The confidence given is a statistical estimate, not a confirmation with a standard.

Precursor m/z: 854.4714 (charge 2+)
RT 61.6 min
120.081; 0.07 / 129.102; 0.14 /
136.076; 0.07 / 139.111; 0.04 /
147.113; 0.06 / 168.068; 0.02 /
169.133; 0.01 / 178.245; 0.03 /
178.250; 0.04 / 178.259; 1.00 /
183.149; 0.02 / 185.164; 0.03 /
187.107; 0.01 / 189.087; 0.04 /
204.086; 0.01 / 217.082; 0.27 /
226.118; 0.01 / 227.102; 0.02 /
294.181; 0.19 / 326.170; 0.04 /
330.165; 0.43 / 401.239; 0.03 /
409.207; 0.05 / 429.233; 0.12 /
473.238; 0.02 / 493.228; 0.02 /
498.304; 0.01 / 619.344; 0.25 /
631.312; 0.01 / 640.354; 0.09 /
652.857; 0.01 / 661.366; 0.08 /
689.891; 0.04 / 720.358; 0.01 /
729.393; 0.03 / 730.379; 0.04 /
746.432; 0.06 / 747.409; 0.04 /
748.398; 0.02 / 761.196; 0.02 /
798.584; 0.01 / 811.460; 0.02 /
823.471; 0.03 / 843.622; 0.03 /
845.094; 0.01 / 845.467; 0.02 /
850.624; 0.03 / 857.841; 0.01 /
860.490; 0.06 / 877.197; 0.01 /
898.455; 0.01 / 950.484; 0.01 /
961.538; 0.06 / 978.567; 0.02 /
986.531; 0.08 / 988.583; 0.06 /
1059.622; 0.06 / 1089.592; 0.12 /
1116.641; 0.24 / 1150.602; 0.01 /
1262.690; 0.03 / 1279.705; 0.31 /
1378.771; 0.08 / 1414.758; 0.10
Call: SELVYGAKLQPLDFK
Confidence: 0.99
PTMs: none; Molecular formula: C80H126N18O23; Cleavages seen: 12 of 14; From protein: Antithrombin-III (SERPINC1, P01008); Species: Homo sapiens; Precursor neutral mass: 1706.928 Da; Residues the ladder does not order: S1-E2, P11-L12
Matched peaks: [(120.081, "imm F"), (129.102, "y1-H2O"), (136.076, "imm Y"), (147.113, "y1"), (189.087, "a2"), (217.082, "b2"), (226.118, "int QP"), (294.181, "y2"), (326.170, "int PLD"), (330.165, "b3"), (401.239, "a4"), (409.207, "y3"), (429.233, "b4"), (473.238, "int PLDF"), (619.344, "y5"), (631.312, "b6-H2O"), (640.354, "y11++"), (689.891, "y12++"), (720.358, "b7"), (729.393, "y6-H2O"), (730.379, "y6-NH3"), (746.432, "y13++"), (747.409, "y6"), (845.467, "prec-H2O++"), (860.490, "y7"), (961.538, "b9"), (988.583, "y8"), (1059.622, "y9"), (1089.592, "b10"), (1116.641, "y10"), (1279.705, "y11"), (1378.771, "y12"), (1414.758, "b13")]

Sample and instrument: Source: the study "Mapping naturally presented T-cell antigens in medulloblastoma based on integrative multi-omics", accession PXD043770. Sample organism: Homo sapiens. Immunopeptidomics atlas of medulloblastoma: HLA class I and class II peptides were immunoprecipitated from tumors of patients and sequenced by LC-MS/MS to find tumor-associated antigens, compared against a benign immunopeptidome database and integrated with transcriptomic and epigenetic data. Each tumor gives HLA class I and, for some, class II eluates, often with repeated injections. The sample: material: brain tumor tissue; clinical group: medulloblastoma; extract: HLA class II immunoprecipitation (Tü39 and L243). Peptides analyzed as is, no protease digest. MS instrument: Orbitrap Fusion Lumos | fragmentation: HCD.